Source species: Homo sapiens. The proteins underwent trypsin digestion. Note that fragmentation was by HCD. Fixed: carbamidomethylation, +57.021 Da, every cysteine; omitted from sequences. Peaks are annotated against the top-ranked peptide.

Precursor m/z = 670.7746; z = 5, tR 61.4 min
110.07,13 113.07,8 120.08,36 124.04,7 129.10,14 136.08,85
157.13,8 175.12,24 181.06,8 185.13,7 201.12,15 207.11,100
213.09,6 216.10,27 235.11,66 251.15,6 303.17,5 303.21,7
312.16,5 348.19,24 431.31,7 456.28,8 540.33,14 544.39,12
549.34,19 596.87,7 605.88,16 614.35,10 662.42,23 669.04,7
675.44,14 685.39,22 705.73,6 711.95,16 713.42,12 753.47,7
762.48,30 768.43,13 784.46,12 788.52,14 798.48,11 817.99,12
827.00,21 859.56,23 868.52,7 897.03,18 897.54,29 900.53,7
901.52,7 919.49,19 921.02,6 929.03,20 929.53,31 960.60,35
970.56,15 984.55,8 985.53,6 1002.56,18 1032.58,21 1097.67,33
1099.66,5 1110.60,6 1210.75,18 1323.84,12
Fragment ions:
  175.12 y1
  303.21 y2
  431.31 y3
  544.39 y4
  675.44 y5
  788.52 y6
  859.56 y7
  960.60 y8
  1097.67 y9
  549.34 y9 2+
  1210.75 y10
  605.88 y10 2+
  1323.84 y11
  662.42 y11 2+
  711.95 y12 2+
  762.48 y13 2+
  827.00 y14 2+
  900.53 y15 2+
  929.03 y16 2+
  1002.56 y17 2+
  235.11 b2
  348.19 b3
  919.49 b9
  1032.58 b10
  540.33 y9-H2O 2+
  596.87 y10-H2O 2+
  753.47 y13-H2O 2+
  817.99 y14-H2O 2+
  868.52 y15-CH4SO 2+
  897.03 y16-CH4SO 2+
  970.56 y17-CH4SO 2+
  207.11 a2
  157.13 internal LA-CO
  185.13 internal LA
  201.12 internal SI
  216.10 internal SQ
  251.15 internal LH
  456.28 internal KDIV
  110.07 immonium H
  120.08 immonium F
  136.08 immonium Y
  897.54 y16-CH4SO 2+ iso1
  929.53 y16 2+ iso1
First choice: AYLAGSIKDIVSQFGM(+15.99)ETVILHTALMLKKR [almost certain]
Modifications: oxidation on M16; Formula: C151H253N39O42S2; Error: +1.9 ppm; Intensity explained: 84%; Cleavages seen: 21 of 29; Protein: DENN domain-containing protein 10 (DENND10, Q8TCE6); Protein positions: 153-182; Species: Homo sapiens; Precursor neutral mass: 3348.837 Da